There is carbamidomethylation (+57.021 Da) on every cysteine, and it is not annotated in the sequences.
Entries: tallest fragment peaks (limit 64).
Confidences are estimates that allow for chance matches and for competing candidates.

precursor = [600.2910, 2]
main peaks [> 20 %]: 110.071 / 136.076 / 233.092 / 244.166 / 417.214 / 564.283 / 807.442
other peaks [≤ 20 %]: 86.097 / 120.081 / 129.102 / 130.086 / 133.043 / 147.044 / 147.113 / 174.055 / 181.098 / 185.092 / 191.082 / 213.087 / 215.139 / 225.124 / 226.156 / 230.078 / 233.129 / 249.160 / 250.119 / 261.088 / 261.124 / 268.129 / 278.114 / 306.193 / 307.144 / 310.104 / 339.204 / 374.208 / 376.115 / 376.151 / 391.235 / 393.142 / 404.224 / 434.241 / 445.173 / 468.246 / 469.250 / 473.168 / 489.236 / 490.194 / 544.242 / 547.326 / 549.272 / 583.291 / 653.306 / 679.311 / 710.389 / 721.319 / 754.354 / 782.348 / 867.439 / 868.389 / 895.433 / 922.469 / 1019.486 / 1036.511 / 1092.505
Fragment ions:
136.08 immonium Y
807.44 y6
922.47 y7
278.11 b2
129.10 y1-H2O
393.14 b3
261.09 b2-NH3
147.11 y1
1036.51 y8
376.12 b3-NH3
404.22 y6++
120.08 immonium F
250.12 a2
130.09 y1-NH3
1019.49 y8-NH3
Best candidate: YNDRFN[Deamidated]NKK [0.50] or YNDRFNN[Deamidated]KK [0.35]
The doubt is over which residue is modified.
Measured neutral mass: 1198.567 Da

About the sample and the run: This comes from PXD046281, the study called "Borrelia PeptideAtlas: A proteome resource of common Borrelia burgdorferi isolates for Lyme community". Sample species: Borreliella burgdorferi. The sample: run type: fraction series; strain: B31-5A4; extract: total proteome, high pH reversed-phase fractionation; fraction: fraction 2.